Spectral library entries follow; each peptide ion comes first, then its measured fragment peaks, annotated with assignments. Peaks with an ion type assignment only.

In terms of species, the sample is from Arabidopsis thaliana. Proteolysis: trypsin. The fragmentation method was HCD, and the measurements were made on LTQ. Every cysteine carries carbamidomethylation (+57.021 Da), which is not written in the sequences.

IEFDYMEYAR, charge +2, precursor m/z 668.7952
102.055 20 imm. E
120.081 87 imm. F
136.076 53 imm. Y
175.119 22 y1
215.139 100 a2
243.133 71 b2
409.218 17 y3
538.263 19 y4
832.364 43 y6
947.390 28 y7
1094.458 72 y8
1223.490 20 y9
Chance of being right: 0.99

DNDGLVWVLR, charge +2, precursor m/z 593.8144
175.118 40 y1
202.082 14 a2
212.067 14 b2-H2O
213.050 14 b2-NH3
230.077 40 b2
288.202 20 y2
345.104 14 b3
385.098 37 b4-NH3
387.270 27 y3
402.124 21 b4
573.349 94 y4
672.418 100 y5
785.503 19 y6
842.523 43 y7
957.549 33 y8
Chance of being right: 0.99

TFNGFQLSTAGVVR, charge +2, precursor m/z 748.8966
101.071 19 imm. Q
120.081 100 imm. F
175.119 37 y1
221.128 80 a2
228.134 52 int AGV
249.122 30 b2
319.139 27 int FNG
602.367 14 y6
689.392 65 y7
802.475 51 y8
930.534 52 y9
1077.602 14 y10
1134.626 24 y11
1248.674 19 y12
Chance of being right: 0.99

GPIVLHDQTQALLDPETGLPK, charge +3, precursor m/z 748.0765
101.071 34 imm. Q
102.055 17 imm. E
110.071 26 imm. H
127.087 18 a2
129.102 42 y1-H2O
130.086 17 y1-NH3
147.113 32 y1
155.081 29 b2
183.149 15 int PI-CO
185.165 20 int IV-CO
199.180 16 int LL-CO
203.102 16 int ET-CO
211.144 13 int PI
213.159 12 int IV
227.101 16 int PE
227.175 13 int LL
230.114 18 int QT
231.096 18 int ET
244.165 55 y2
268.165 16 b3
357.248 13 y3
371.209 29 y7^2
472.255 13 b9-H2O^2
498.258 21 int PETGL
536.282 20 b10-H2O^2
545.283 14 b10^2
571.799 21 b11-H2O^2
580.805 33 b11^2
617.381 12 b6
741.412 100 y7
856.440 54 y8
969.523 41 y9
1082.612 12 y10
1153.643 12 y11
1160.604 28 b11
1273.682 13 b12
Chance of being right: 0.99

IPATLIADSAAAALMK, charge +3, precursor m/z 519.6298
104.053 14 imm. M
129.102 17 y1-H2O
130.087 11 y1-NH3
147.113 31 y1
211.143 8 b2
214.119 23 int AAA
252.133 14 int PAT-H2O
256.165 15 int AAL
270.145 20 int PAT
278.153 41 y2
327.204 19 int AAAL
365.218 24 b4-H2O
383.229 48 b4
391.237 20 y3
462.274 32 y4
468.321 13 a5
478.302 21 b5-H2O
496.313 73 b5
533.312 62 y5
567.351 14 int PATLIA
604.348 100 y6
609.396 39 b6
675.387 29 y7
680.432 11 b7
762.421 20 y8
795.460 23 b8
864.483 22 b9-H2O
877.444 13 y9
Chance of being right: 0.99